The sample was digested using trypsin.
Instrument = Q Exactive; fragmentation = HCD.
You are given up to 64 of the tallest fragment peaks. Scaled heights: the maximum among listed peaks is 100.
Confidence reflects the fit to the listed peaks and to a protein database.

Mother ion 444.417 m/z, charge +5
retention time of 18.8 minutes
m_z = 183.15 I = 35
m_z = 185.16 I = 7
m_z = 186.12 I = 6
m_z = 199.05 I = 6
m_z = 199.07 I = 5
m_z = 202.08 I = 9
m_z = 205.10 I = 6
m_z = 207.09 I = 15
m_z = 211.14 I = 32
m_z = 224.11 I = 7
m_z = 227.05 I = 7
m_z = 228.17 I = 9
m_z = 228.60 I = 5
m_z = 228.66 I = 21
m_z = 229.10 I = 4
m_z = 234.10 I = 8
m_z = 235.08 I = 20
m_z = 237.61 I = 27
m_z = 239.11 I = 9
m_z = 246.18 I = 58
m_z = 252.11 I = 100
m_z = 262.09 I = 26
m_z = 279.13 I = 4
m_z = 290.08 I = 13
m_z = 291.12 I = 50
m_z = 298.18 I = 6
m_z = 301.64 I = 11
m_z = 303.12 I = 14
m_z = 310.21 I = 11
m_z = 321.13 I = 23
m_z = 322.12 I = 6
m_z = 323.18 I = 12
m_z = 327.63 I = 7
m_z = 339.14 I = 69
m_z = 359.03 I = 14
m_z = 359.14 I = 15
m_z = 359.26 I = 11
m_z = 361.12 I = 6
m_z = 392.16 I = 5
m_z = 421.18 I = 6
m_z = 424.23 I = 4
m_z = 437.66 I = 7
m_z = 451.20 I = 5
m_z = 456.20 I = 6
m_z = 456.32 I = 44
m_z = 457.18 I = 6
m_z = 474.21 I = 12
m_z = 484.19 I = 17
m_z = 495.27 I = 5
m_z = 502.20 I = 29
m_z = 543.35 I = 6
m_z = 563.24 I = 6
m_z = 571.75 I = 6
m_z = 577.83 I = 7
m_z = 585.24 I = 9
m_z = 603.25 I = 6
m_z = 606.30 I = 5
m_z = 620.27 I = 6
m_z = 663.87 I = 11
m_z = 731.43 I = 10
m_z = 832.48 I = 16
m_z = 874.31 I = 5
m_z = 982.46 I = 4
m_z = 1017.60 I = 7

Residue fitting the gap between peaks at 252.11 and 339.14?
Gap of 87.03 observed, consistent with residue mass 87.03 for serine (S).

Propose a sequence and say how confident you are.
HNSYTC(+57.02)EATHK(+57.02)TSTSPIVK
Reliability: 0.85
Close rivals: none close

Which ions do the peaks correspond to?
[(183.15, "internal PI-CO"), (202.08, "internal NS"), (211.14, "internal PI"), (224.11, "a2"), (228.17, "y2-H2O"), (228.66, "y4++"), (234.10, "b2-H2O"), (235.08, "b2-NH3"), (239.11, "internal TH"), (246.18, "y2"), (252.11, "b2"), (262.09, "internal TC(+57.02)"), (290.08, "internal C(+57.02)E"), (298.18, "internal SPI"), (310.21, "internal PIV"), (321.13, "b3-H2O"), (322.12, "b3-NH3"), (323.18, "internal HK(+57.02)"), (339.14, "b3"), (359.26, "y3"), (361.12, "internal C(+57.02)EA"), (424.23, "internal THK(+57.02)"), (437.66, "b7-H2O++"), (456.32, "y4"), (474.21, "a4"), (484.19, "b4-H2O"), (495.27, "internal ATHK(+57.02)"), (502.20, "b4"), (543.35, "y5"), (577.83, "y10++"), (585.24, "b5-H2O"), (603.25, "b5"), (663.87, "y12++"), (731.43, "y7"), (832.48, "y8"), (874.31, "b7-H2O"), (1017.60, "y9")]